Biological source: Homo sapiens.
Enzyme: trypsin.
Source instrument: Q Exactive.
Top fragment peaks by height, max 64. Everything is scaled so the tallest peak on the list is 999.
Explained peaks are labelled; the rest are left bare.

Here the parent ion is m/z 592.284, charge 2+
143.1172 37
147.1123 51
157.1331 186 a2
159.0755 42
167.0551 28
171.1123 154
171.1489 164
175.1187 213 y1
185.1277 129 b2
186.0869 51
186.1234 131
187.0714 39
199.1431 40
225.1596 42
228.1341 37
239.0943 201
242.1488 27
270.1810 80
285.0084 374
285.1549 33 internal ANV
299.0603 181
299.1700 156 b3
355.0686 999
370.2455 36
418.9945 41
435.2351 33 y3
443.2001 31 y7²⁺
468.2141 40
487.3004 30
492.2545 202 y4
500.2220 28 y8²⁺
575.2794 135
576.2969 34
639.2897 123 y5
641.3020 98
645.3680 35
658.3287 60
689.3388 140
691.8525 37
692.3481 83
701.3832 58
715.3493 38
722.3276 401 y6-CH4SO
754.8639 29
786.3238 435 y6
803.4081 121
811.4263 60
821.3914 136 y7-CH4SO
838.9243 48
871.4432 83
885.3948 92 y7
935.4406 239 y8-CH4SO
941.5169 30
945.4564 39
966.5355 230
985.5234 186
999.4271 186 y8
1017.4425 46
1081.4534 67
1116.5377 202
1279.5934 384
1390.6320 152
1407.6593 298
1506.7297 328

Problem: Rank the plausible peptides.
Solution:
1. LANVM(+15.99)M(+15.99)GPYR - 0.99

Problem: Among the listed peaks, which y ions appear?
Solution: y1, y3, y4, y5, y6, y7 and y8.

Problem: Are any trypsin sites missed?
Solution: No.

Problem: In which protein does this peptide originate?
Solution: Vinculin (VCL, P18206), residues 529 to 538.

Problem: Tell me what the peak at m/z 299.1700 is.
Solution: The annotation at m/z 299.1700 is b3, which stands for the first 3 residues (LAN), charge 1+.